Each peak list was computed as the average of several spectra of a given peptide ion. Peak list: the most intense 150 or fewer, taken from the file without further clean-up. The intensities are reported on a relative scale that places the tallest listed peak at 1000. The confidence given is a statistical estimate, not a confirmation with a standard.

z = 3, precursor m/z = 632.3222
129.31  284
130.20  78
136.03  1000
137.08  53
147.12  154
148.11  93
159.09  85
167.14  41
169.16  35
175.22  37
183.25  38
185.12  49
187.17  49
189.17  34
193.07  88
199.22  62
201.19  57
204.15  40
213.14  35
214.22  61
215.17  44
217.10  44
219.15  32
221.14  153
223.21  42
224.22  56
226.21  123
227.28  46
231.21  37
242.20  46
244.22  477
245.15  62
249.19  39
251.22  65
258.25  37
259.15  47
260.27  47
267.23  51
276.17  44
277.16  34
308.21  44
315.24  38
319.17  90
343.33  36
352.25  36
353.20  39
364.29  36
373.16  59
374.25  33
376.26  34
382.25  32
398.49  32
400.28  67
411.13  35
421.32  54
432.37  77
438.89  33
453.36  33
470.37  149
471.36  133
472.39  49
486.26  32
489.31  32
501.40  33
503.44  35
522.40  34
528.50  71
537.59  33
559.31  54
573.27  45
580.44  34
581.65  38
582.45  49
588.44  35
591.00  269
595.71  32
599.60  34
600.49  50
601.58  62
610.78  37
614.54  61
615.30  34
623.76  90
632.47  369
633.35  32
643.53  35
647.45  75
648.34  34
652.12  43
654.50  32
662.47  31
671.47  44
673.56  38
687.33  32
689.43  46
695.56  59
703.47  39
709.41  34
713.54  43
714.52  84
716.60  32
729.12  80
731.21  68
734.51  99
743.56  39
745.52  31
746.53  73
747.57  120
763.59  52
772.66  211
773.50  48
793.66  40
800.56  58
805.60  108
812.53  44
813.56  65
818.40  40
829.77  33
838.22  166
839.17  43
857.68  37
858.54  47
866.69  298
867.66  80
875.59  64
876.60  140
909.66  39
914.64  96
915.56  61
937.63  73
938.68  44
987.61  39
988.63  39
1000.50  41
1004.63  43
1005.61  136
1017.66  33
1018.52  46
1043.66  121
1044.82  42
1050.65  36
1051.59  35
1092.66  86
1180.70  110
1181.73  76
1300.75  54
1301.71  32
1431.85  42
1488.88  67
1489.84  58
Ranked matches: {"YGMSYIHETVWKGVPK": 0.99}
Chemical formula: C89H131N21O23S
Calculated mass: 1893.9447 Da
Matched intensity: 37%
Backbone bonds with an ion: 14 of 15
Explained peaks: 136.03 [immonium Y] | 147.12 [y1] | 159.09 [immonium W] | 193.07 [a2] | 221.14 [b2] | 226.21 [y2-H2O] | 244.22 [y2] | 343.33 [y3] | 352.25 [b3] | 400.28 [y4] | 591.00 [y10++] | 647.45 [y11++] | 714.52 [y6] | 729.12 [y12++] | 772.66 [y13++] | 813.56 [y7] | 838.22 [y14++] | 866.69 [y15++] | 914.64 [y8] | 915.56 [y8 13C] | 1043.66 [y9] | 1044.82 [y9 13C] | 1180.70 [y10] | 1181.73 [y10 13C]

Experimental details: Source organism: Zea mays. The fragmentation method was HCD. Expect fragment mass errors of up to 0.5 m/z.